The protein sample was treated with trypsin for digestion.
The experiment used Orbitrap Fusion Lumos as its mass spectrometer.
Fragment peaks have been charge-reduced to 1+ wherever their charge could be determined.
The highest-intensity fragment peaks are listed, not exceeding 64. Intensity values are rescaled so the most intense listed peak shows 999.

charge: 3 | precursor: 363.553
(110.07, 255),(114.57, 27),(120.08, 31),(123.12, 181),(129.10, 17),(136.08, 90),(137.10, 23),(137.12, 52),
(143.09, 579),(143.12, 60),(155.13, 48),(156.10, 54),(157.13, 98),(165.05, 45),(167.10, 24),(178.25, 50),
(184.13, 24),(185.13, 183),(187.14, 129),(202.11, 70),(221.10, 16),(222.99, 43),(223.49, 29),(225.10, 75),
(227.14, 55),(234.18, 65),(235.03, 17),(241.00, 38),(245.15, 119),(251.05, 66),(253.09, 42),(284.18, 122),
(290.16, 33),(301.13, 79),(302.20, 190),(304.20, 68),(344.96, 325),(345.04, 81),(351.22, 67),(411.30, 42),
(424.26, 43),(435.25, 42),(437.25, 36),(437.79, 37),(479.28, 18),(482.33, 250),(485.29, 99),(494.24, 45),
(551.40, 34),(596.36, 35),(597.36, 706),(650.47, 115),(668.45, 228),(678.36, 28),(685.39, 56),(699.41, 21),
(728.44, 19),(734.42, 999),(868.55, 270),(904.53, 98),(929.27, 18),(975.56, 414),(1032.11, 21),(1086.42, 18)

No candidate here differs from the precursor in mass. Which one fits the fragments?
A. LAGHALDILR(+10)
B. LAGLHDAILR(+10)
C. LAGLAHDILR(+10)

B, namely LAGLHDAILR(+10). Count of matched b and y ions: 6 for A, 9 for B and 7 for C.

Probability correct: 99%
Fragment matches:
ion	m/z
Imm-H	110.07
a2+	157.13
b2+	185.13
internal-HD-CO	225.10
internal-HD	253.09
y3+	411.30
y7++	424.26
y9-H2O++	479.28
y4+	482.33
y5+	597.36
b7+	678.36
y6+	734.42
b9+	904.53
y9+	975.56